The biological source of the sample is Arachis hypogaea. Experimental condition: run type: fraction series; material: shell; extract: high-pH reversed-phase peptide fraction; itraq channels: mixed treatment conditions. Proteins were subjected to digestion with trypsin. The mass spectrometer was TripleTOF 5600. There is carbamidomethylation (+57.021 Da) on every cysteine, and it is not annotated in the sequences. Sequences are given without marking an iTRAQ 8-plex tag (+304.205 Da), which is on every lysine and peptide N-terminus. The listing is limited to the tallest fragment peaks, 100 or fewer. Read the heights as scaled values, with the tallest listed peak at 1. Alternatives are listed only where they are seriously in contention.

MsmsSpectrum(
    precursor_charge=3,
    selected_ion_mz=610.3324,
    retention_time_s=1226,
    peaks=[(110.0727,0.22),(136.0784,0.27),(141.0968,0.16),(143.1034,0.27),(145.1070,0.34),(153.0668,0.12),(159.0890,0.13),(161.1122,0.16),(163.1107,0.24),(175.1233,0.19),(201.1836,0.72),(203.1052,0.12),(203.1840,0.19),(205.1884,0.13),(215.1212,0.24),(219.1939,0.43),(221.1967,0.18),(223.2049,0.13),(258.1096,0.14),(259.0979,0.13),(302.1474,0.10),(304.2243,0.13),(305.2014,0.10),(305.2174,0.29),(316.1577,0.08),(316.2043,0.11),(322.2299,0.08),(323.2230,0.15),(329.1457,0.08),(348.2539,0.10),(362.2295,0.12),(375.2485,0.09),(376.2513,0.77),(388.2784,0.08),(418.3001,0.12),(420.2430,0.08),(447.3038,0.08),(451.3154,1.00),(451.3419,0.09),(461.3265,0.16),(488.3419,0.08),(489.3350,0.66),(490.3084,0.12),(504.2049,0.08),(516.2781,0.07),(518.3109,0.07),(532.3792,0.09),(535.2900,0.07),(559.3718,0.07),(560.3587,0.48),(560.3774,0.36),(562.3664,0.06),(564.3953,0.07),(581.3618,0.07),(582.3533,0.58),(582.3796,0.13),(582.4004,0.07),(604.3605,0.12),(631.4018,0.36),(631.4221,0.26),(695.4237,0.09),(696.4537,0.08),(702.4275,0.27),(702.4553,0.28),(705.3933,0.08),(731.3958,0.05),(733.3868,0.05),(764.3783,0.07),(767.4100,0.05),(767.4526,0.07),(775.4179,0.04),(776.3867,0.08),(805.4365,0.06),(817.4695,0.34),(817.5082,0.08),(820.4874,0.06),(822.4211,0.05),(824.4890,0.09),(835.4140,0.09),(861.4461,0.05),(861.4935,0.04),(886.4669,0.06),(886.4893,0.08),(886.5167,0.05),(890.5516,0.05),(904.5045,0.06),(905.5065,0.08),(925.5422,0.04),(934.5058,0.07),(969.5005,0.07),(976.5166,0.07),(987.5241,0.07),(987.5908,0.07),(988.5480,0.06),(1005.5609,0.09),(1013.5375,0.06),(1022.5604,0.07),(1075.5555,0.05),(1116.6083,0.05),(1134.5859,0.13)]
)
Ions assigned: [(451.3154, "y1 +K"), (582.3533, "y2 +M"), (824.4890, "y4 +EI"), (925.5422, "y5 +T"), (376.2513, "b1 +A"), (489.3350, "b2 +L"), (560.3774, "b3 +A"), (631.4018, "b4 +A"), (702.4553, "b5 +A"), (817.4695, "b6 +D"), (904.5045, "b7 +S"), (1005.5609, "b8 +T"), (1134.5859, "b9 +E"), (886.4893, "b7-H2O"), (987.5241, "b8-H2O"), (348.2539, "a1"), (532.3792, "a3"), (258.1096, "int. AAD"), (329.1457, "int. AAAD")]
Interpretation: ALAAADSTEIMK [near certain]
Mods: only the fixed ones | Chemical formula: C65[13C]14H137N19[15N]2O25S | Calculated monoisotopic mass: 1828.0226 Da | Backbone bonds with an ion: 11 of 11 | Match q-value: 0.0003 | Order not shown by the fragments: none